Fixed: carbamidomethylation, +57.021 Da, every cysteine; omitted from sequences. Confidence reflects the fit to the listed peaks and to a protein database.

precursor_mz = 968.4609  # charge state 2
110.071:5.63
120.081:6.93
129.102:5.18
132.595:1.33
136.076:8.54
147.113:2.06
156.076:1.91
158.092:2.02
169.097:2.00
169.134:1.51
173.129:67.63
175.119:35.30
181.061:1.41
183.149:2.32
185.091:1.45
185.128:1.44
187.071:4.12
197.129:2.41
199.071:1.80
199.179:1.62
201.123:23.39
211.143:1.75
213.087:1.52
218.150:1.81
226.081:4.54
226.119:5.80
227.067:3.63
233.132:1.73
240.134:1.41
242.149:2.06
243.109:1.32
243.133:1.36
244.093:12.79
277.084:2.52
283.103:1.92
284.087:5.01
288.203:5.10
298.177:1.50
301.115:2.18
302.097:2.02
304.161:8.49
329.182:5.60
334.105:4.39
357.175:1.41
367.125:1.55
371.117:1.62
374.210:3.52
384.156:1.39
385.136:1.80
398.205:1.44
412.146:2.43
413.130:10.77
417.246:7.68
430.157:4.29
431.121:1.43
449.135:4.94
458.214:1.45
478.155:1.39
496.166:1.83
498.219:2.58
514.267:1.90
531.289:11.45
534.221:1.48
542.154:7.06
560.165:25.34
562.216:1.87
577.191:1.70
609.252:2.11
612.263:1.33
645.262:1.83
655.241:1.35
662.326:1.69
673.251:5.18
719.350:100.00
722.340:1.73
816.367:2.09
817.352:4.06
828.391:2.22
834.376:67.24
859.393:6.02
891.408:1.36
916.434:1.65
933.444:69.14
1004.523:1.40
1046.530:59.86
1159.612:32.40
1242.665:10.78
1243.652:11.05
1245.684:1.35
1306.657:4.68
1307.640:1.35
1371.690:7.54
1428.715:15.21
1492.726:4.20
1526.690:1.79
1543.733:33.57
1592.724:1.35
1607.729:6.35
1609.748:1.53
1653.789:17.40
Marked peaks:
719.350 → y6
933.444 → y8
173.129 → a2
834.376 → y7
1046.530 → y9
175.119 → y1
1543.733 → y14-CH4SO
1159.612 → y10
201.123 → b2
1428.715 → y13-CH4SO
244.093 → internal QD
531.289 → y4
304.161 → y2
417.246 → y3
1371.690 → y12-CH4SO
1607.729 → y14
859.393 → y15-H2O++
329.182 → b3
284.087 → internal DGE-H2O
449.135 → internal DGEM(+15.99)
1306.657 → y11
334.105 → internal GEM(+15.99)
430.157 → internal QDGE
1492.726 → y13
187.071 → internal GE
817.352 → y7-NH3
374.210 → internal M(+15.99)LL
277.084 → internal EM(+15.99)
301.115 → internal QDG
816.367 → y7-H2O
242.149 → internal IQ
158.092 → y1-NH3
302.097 → internal DGE
514.267 → y4-NH3
662.326 → y5
357.175 → internal IQD
243.133 → internal LE
612.263 → b6-H2O
Candidates, best first:
1. SIQDGEM(+15.99)LLVDGMNLER (0.99)
PTMs: oxidation on M7
Calculated mass: 1934.9078 Da
Precursor error: -0.3 ppm
Matched intensity: 75%
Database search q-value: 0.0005
Order not fixed by the main ion series: S1-I2, G5-E6

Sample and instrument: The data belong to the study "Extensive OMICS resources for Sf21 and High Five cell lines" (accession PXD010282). Organisms in this study: Spodoptera frugiperda and Trichoplusia ni. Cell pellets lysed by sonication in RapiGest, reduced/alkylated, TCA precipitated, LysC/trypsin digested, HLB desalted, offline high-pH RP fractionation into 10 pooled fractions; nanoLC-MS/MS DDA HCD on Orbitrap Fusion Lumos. Recorded for this sample: strain: Sf21; material: cells; extract: tryptic peptides, high pH reversed-phase prefractionated; method: MaxQuant Andromeda peak list, HCD FTMS. The digestion used trypsin. Fragment m/z values are singly charged equivalents where a charge could be assigned, and as recorded otherwise.